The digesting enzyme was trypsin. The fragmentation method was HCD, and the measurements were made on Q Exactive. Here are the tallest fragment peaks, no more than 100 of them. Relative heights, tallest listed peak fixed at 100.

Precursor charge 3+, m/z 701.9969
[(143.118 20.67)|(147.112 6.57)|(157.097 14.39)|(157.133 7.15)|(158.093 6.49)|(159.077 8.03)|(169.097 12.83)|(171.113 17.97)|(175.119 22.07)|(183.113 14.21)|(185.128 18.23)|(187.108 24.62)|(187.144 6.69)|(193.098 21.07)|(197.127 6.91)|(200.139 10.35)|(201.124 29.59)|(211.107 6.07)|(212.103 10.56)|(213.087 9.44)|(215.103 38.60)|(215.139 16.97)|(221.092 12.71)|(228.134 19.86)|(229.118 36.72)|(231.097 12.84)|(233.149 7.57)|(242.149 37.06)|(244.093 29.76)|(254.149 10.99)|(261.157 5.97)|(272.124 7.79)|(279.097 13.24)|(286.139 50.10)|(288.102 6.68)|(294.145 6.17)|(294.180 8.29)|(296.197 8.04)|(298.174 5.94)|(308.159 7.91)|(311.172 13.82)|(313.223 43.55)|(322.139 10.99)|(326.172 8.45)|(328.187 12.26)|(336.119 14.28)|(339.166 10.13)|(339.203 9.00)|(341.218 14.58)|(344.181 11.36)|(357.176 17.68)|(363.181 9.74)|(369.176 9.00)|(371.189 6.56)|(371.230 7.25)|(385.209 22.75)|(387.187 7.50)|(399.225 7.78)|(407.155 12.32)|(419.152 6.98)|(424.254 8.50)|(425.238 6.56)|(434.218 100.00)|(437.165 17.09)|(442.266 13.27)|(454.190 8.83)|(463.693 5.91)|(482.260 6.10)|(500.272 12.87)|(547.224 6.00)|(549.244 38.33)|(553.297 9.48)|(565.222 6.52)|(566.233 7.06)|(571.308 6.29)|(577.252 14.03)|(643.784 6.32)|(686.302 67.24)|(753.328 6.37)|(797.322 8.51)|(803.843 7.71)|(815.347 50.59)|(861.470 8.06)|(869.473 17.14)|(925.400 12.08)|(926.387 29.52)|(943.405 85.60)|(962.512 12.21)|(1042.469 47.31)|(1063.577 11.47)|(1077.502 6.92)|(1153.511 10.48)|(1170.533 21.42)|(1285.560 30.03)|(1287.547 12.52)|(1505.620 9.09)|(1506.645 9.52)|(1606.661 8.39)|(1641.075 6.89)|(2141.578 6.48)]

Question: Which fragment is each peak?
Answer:
- 175.119: y1 +R
- 363.181: y3 +GM
- 434.218: y4 +A
- 549.244: y5 +D
- 686.302: y6 +H
- 815.347: y7 +E
- 943.405: y8 +Q
- 1042.469: y9 +V
- 1170.533: y10 +Q
- 1285.560: y11 +D
- 753.328: y13²⁺ +GY
- 803.843: y14²⁺ +T
- 215.103: b2 +VD
- 328.187: b3 +L
- 385.209: b4 +G
- 158.093: y1-NH3
- 925.400: y8-H2O
- 926.387: y8-NH3
- 463.693: y8-NH3²⁺
- 1153.511: y10-NH3
- 577.252: y10-NH3²⁺
- 187.108: a2
- 143.118: internal LG-CO
- 159.077: internal TG
- 171.113: internal LG
- 187.144: internal IT-CO
- 193.098: internal GY-CO
- 197.127: internal IT-H2O
- 200.139: internal QV-CO
- 201.124: internal DL-CO
- 215.139: internal IT
- 221.092: internal GY
- 228.134: internal QV
- 229.118: internal DL
- 244.093: internal DQ
- 279.097: internal YD
- 286.139: internal DLG
- 322.139: internal TGY
- 336.119: internal GYD
- 339.166: internal VQE-H2O
- 357.176: internal VQE
- 399.225: internal DLGI
- 407.155: internal YDQ
- 437.165: internal TGYD

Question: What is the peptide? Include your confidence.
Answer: VDLGITGYDQVQEHDAGMR (99%)

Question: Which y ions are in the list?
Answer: y1, y3, y4, y5, y6, y7, y8, y9, y10, y11, y13 and y14.

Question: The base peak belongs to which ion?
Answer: Ion y4 is the peak at m/z 434.218: the last 4 residues (AGMR), charge 1+.